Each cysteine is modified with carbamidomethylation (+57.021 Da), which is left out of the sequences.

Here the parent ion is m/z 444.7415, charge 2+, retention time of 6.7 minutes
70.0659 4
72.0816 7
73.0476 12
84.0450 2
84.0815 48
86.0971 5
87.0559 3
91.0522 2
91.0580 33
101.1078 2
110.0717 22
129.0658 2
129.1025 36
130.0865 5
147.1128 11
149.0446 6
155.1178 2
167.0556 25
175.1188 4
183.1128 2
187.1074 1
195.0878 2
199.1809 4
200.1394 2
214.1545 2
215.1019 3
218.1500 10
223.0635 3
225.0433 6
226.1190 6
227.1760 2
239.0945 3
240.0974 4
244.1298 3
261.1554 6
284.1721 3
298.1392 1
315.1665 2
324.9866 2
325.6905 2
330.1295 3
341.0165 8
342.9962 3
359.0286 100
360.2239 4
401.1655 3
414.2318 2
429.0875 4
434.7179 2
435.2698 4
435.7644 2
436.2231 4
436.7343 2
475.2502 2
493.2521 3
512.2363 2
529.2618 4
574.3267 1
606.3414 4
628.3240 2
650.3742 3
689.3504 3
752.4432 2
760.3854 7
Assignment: KADVDVNK
Match confidence: 90%
PTMs: none
Chemical formula: C37H65N11O14
Calculated monoisotopic mass: 887.4712 Da
Share of listed intensity explained: 33%
Observed mass: 887.468 Da
Marked peaks: 72.0816 (Imm-V), 84.0815 (Imm-K-NH3), 87.0559 (Imm-N), 101.1078 (a1+), 129.1025 (y1-H2O+), 130.0865 (y1-NH3+), 147.1128 (y1+), 183.1128 (b2-NH3+), 200.1394 (b2+), 244.1298 (y2-NH3+), 261.1554 (y2+), 298.1392 (b3-NH3+), 315.1665 (b3+), 360.2239 (y3+), 414.2318 (b4+), 475.2502 (y4+), 512.2363 (b5-NH3+), 529.2618 (b5+), 574.3267 (y5+), 628.3240 (b6+), 689.3504 (y6+), 760.3854 (y7+)

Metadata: Digestion was done with trypsin. The experiment used HCD for fragmentation.